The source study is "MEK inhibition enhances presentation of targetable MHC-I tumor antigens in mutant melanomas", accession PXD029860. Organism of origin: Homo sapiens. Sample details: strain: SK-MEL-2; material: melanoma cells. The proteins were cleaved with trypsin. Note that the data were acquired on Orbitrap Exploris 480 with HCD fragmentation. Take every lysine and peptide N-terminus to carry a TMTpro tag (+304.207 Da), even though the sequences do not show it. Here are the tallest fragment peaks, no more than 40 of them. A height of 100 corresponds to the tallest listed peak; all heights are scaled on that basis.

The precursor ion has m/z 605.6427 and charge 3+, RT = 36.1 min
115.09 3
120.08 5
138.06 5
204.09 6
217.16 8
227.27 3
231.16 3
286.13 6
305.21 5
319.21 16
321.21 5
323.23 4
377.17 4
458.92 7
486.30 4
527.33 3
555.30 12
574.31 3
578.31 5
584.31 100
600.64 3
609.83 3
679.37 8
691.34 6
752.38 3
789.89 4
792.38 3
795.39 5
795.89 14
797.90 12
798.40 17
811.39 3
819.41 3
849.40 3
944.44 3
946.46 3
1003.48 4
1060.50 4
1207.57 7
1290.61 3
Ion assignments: prec-CH4SO+++ at 584.31 | y(13) at 1207.57 | y(7) at 691.34 | imm(F) at 120.08 | tag ion at 305.21 | y(4) at 377.17 | y(11) at 1003.48 | y(12) at 1060.50 | b(1)++ at 231.16 | y(14)-CH4SO at 1290.61 | y(9) at 849.40 | y(10) at 946.46 | y(8) at 792.38
Sequence: RM[Oxidation]FGGPGTASRPSSS [90%]
PTMs: oxidation on M2 | Formula: C69[13C]7H124N22[15N]2O25S | Calculated monoisotopic mass: 1813.9066 Da | Error: -0.2 ppm | Matched intensity: 47% | Bonds covered: 9 of 14 | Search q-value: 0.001 | Protein's organism: Homo sapiens | Measured neutral mass: 1813.906 Da | Termini: one end was not made by the enzyme | Order not shown by the fragments: A9-R11, P12-S15